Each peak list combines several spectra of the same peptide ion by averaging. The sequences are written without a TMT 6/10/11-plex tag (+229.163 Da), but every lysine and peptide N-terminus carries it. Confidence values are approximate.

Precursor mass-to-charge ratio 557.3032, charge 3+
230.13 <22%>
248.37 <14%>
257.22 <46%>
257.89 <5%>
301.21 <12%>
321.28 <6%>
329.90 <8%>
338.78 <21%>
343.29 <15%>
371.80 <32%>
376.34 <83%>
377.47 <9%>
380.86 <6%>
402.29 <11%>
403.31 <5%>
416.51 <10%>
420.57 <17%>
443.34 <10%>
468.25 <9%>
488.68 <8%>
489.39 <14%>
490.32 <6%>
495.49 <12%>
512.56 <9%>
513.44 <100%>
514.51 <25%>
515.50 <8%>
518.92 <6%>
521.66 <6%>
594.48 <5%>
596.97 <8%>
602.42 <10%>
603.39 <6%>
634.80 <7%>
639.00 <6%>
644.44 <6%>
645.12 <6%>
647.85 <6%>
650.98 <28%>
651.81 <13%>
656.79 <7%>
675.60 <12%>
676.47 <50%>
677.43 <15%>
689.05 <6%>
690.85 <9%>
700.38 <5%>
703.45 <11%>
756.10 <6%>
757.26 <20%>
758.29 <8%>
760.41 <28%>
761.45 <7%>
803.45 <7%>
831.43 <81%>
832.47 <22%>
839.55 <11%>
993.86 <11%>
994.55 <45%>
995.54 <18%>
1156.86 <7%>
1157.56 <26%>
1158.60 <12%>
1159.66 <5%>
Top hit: GDSLTGAYYHK
Certainty: 99%
Next best: nothing close
Modifications: only the fixed ones | Molecular formula: C70[13C]8H118N16[15N]2O22 | Monoisotopic mass: 1668.8877 Da | Matched intensity: 70% | Backbone bonds with an ion: 9 of 10 | Stretches of unproven order: G1-D2
Peaks accounted for: 257.22 [y2 2+], 338.78 [y3 2+], 343.29 [b5-H2O 2+], 371.80 [b6-H2O 2+], 376.34 [y1], 377.47 [y1 isotope], 380.86 [b6 2+], 402.29 [b2], 416.51 [b7 2+], 420.57 [y4 2+], 489.39 [b3], 490.32 [b3 isotope], 513.44 [y2], 514.51 [y2 isotope], 602.42 [b4], 634.80 [y9 2+], 639.00 [b10-H2O 2+], 647.85 [b10 2+], 676.47 [y3], 677.43 [y3 isotope], 703.45 [b5], 760.41 [b6], 761.45 [b6 isotope], 831.43 [b7], 832.47 [b7 isotope], 839.55 [y4], 994.55 [b8], 995.54 [b8 isotope], 1157.56 [b9], 1158.60 [b9 isotope]

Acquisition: The sample was sourced from Zea mays. Fragmentation: CID. Low-resolution MS/MS; allow 0.5 m/z on fragment masses.